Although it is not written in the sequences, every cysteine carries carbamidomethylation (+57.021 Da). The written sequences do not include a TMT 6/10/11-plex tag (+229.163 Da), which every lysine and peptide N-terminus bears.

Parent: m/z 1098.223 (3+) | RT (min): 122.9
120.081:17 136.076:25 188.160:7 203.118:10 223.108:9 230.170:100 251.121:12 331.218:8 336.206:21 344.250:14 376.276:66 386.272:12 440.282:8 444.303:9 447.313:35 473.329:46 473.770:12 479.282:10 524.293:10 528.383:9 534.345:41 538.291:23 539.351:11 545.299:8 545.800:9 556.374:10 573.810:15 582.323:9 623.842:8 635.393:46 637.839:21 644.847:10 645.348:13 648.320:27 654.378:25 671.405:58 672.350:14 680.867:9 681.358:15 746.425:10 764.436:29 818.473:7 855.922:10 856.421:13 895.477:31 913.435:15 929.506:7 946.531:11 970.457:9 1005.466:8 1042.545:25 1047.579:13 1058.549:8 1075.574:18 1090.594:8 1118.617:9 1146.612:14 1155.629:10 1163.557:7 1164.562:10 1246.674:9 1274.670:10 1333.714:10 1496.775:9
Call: RAVEFQEAQAYADDNSLLFMETSAK
ID confidence: confident
Not ruled out: n/a
Chemical formula: C139[13C]8H228N34[15N]2O47S; Monoisotopic mass: 3291.6487 Da; Protein: Ras-related protein Rab-5C (Rab5c, P35278); Precursor neutral mass: 3291.647 Da
Interpreted peaks: tag ion at 230.170; y1+ at 376.276; y4+ at 635.393; y3+ at 534.345; y2+ at 447.313; y6+ at 895.477; y5+ at 764.436; y7+ at 1042.545; Y immonium at 136.076; F immonium at 120.081; b9++ iso1 at 645.348; b1+ at 386.272; b3-NH3+ at 539.351; y8+ at 1155.629; y5-H2O+ at 746.425; b9++ at 644.847; b3+ at 556.374; b7++ iso1 at 545.800; a3+ at 528.383; b7++ at 545.299; b2-NH3+ at 440.282

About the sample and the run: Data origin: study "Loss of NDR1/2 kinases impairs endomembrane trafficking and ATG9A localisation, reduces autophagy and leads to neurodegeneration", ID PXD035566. The sample originates from Mus musculus. Sample conditions: strain: C57BL/6J background; material: hippocampus; time: postnatal day 20; extract: total proteome (phospho-enrichment flow-through), high-pH reversed-phase fraction; tmt mix: 5 control and 5 Ndr1/2 double knockout hippocampi; fraction: high-pH fraction 4. For digestion, trypsin was used. The peptide ions were fragmented by HCD; the mass spectrometer was Orbitrap Eclipse.